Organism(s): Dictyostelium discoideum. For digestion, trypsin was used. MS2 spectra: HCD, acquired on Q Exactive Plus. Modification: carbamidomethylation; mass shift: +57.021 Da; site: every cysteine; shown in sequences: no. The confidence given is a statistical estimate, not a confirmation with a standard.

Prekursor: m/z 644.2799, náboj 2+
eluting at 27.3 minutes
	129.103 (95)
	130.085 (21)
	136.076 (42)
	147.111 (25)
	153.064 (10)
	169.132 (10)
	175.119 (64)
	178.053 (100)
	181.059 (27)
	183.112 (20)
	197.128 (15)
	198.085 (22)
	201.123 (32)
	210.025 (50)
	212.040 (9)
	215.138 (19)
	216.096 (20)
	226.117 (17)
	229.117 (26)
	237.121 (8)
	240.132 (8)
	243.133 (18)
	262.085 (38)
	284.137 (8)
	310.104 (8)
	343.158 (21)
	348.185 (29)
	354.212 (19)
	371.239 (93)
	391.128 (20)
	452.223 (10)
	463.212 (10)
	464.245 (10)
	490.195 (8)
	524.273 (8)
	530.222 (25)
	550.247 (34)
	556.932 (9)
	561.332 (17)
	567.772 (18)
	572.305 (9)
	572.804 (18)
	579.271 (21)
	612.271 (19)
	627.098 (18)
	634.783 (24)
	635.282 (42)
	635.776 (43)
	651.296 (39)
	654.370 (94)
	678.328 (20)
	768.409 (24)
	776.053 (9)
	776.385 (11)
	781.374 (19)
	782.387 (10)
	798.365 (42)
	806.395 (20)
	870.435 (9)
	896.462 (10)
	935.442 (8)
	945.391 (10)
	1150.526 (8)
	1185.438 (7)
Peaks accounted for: y1 +K 147.111; y3 +SN 348.185; y4 +D 463.212; y5 +S 550.247; y6 +T 651.296; y7 +F 798.365; y8 +M[Oxidation] 945.391; y9++ +N 530.222; b2 +LD 229.117; b3 +N 343.158; b4 +M[Oxidation] 490.195; y1-H2O 129.103; y1-NH3 130.085; a2 201.123; prec-H2O++ 635.282
Top candidate: LDNM[Oxidation]FTSDSNK
Probability: 0.99
Modified residues: oxidation on M4
Calculated mass: 1286.5449 Da
Mass error: +0.3 ppm
Intensity explained: 29%
Order not shown by the fragments: L1-D2, S9-N10
Another precursor seems to contribute: M[Oxidation]NEQNPWPVR (2+, m/z 643.80): y1 175.119; b2 262.085; y3 371.239; b3 391.128; y5 654.370; y6 768.409